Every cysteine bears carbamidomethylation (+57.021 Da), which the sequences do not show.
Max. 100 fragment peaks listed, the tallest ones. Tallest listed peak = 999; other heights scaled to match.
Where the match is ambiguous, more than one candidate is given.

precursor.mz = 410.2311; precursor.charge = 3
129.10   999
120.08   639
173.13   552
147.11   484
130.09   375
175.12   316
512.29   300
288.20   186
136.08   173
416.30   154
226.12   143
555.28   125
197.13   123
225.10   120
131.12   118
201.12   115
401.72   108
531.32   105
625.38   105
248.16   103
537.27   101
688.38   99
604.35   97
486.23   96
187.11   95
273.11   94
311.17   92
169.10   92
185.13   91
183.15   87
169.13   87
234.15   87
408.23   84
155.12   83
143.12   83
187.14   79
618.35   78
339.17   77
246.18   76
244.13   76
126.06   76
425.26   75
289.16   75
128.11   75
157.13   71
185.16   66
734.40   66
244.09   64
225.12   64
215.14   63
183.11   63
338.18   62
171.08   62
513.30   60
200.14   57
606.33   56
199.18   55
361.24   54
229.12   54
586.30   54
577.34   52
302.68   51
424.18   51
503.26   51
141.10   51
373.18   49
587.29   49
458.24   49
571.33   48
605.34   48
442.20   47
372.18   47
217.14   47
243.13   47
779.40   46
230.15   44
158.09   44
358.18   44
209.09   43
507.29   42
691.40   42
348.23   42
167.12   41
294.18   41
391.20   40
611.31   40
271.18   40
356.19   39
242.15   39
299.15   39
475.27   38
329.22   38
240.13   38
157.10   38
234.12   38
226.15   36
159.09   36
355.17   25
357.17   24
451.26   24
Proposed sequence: [Delta:H(2)C(2)]-KSGGFTISHLR (0.75)
Observed mass: 1227.671 Da
Peak assignments:
- Imm-F, 120.08
- b1, 155.12
- y1-NH3, 158.09
- y1, 175.12
- b2-NH3, 225.12
- b2, 242.15
- a3, 271.18
- y2, 288.20
- b4-H2O, 338.18
- b4-NH3, 339.17
- b4, 356.19
- y3, 425.26
- a5, 475.27
- b5-NH3, 486.23
- b5, 503.26
- y4, 512.29
- b6-H2O, 586.30
- y5, 625.38

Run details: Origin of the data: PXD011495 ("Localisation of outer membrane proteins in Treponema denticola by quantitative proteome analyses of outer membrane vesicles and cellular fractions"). The sample was taken from Treponema denticola ATCC 35405. Sample details: strain: ATCC 35405. Enzymatic digestion was performed using trypsin. Instrument of acquisition: Q Exactive.